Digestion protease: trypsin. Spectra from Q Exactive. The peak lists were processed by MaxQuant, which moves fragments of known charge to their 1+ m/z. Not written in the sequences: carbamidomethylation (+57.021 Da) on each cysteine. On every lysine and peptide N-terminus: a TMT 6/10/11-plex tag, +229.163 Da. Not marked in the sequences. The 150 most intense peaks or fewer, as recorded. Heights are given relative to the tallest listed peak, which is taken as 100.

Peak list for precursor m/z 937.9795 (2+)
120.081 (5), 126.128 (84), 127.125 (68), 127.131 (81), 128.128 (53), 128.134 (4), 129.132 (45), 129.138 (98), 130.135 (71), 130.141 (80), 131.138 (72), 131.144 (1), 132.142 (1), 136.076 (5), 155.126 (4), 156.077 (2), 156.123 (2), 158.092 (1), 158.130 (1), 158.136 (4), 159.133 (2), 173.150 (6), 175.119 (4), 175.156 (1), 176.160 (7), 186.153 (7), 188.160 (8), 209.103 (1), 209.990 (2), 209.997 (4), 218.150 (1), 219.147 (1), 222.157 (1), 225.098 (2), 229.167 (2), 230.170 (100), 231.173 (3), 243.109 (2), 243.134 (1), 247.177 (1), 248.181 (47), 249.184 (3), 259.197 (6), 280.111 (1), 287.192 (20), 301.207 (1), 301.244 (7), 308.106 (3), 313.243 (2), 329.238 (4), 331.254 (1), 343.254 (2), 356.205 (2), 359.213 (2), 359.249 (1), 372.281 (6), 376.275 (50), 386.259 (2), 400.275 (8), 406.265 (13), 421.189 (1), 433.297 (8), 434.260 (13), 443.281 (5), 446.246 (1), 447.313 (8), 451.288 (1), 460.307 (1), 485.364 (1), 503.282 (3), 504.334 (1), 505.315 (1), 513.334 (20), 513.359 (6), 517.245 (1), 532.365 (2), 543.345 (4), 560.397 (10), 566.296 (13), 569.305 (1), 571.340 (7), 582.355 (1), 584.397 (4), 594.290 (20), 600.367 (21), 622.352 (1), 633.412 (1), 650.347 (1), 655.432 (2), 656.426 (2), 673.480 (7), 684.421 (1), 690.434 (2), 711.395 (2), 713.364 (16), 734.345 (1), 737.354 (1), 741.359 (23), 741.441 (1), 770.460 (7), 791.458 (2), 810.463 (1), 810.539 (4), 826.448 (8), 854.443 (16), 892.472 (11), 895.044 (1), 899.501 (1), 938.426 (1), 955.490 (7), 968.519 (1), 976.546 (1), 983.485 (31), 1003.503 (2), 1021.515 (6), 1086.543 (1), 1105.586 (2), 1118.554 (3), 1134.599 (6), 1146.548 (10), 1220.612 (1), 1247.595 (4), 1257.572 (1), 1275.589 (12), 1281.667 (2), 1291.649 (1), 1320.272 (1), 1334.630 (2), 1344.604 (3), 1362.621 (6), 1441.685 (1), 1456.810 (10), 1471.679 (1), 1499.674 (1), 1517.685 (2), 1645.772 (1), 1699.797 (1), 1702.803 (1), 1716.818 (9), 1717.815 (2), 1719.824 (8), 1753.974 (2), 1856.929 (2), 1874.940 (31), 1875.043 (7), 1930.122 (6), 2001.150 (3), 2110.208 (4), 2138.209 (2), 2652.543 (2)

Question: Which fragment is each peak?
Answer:
* 376.275 = y1 +K
* 513.334 = y2 +H
* 600.367 = y3 +S
* 892.472 = y5 +YE
* 1021.515 = y6 +E
* 1134.599 = y7 +L
* 1281.667 = y8 +F
* 1441.685 = y9 +C
* 287.192 = b1 +G
* 434.260 = b2 +F
* 594.290 = b3 +C
* 741.359 = b4 +F
* 854.443 = b5 +L
* 983.485 = b6 +E
* 1146.548 = b7 +Y
* 1275.589 = b8 +E
* 1362.621 = b9 +S
* 1499.674 = b10 +H
* 359.249 = y1-NH3
* 582.355 = y3-H2O
* 711.395 = y4-H2O
* 1003.503 = y6-H2O
* 1257.572 = b8-H2O
* 1344.604 = b9-H2O
* 259.197 = a1
* 406.265 = a2
* 566.296 = a3
* 713.364 = a4
* 826.448 = a5
* 955.490 = a6
* 1118.554 = a7
* 1247.595 = a8
* 1334.630 = a9
* 1471.679 = a10
* 1874.940 = precursor
* 225.098 = internal-SH
* 243.134 = internal-LE
* 280.111 = internal-FC-CO
* 308.106 = internal-FC
* 421.189 = internal-CFL
* 120.081 = Imm-F
* 136.076 = Imm-Y
* 230.170 = tag ion
* 126.128 = reporter
* 127.125 = reporter
* 127.131 = reporter
* 128.128 = reporter
* 128.134 = reporter
* 129.132 = reporter
* 129.138 = reporter
* 130.135 = reporter
* 130.141 = reporter
* 131.138 = reporter
* 131.144 = reporter
* 132.142 = reporter M+1
* 231.173 = tag ion M+1

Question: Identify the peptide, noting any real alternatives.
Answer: GFCFLEYESHK (0.99)

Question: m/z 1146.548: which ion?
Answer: m/z 1146.548 = b7; the first 7 residues (GFCFLEY), charge 1+.

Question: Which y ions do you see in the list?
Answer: y1, y2, y3, y5, y6, y7, y8 and y9.

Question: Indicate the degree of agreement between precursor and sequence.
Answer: Theoretical m/z 937.9792; mass error +0.3 ppm.

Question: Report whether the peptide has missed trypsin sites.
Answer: None.